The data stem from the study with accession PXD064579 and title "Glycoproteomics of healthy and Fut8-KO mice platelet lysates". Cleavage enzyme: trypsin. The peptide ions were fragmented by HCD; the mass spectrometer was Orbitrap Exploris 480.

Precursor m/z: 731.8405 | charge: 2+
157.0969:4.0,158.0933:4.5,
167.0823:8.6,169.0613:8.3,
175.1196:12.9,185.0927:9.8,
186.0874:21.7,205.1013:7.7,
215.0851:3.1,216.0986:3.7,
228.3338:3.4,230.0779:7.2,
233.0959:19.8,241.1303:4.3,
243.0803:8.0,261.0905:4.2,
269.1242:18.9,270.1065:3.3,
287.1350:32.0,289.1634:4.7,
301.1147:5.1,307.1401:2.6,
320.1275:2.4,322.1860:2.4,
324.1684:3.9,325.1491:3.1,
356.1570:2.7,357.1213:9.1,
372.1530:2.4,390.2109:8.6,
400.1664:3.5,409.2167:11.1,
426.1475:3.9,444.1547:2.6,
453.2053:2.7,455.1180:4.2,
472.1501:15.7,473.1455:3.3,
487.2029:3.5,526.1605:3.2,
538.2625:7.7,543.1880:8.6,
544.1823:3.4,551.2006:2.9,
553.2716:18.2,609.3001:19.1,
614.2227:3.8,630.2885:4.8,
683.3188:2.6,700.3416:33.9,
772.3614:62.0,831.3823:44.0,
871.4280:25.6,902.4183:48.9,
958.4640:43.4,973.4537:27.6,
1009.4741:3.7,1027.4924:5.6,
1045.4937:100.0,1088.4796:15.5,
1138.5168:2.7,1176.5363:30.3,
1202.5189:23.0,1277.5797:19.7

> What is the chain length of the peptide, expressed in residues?
13 residues.

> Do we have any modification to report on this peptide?
Negative.

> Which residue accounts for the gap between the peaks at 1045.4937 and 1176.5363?
The residue matching the gap of 131.0426 is methionine (M), residue mass 131.0405.

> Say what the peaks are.
| m/z | ion |
|---|---|
| 175.1196 | y1 +R |
| 322.1860 | y2 +F |
| 409.2167 | y3 +S |
| 538.2625 | y4 +E |
| 609.3001 | y5 +A |
| 772.3614 | y6 +Y |
| 871.4280 | y7 +V |
| 958.4640 | y8 +S |
| 1045.4937 | y9 +S |
| 1176.5363 | y10 +M |
| 1277.5797 | y11 +T |
| 186.0874 | b2 +AN |
| 287.1350 | b3 +T |
| 1027.4924 | y9-H2O |
| 630.2885 | y11-H2O^2 |
| 169.0613 | b2-NH3 |
| 269.1242 | b3-H2O |
| 270.1065 | b3-NH3 |
| 400.1664 | b4-H2O |
| 158.0933 | a2 |
| 205.1013 | int TM-CO |
| 215.0851 | int TM-H2O |
| 216.0986 | int NT |
| 233.0959 | int TM |
| 320.1275 | int TMS |

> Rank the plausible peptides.
ANTMSSVYAESFR
Conf.: probable, 90%
Could also be: n/a
Likely interfering peptide: EMNDAAMFYTNR, 2+, precursor 731.81. Ions: b2 261.0905, y2 289.1634, y3 390.2109, y4 553.2716, y5 700.3416, y6 831.3823, y7 902.4183, y8 973.4537, y9 1088.4796, y10 1202.5189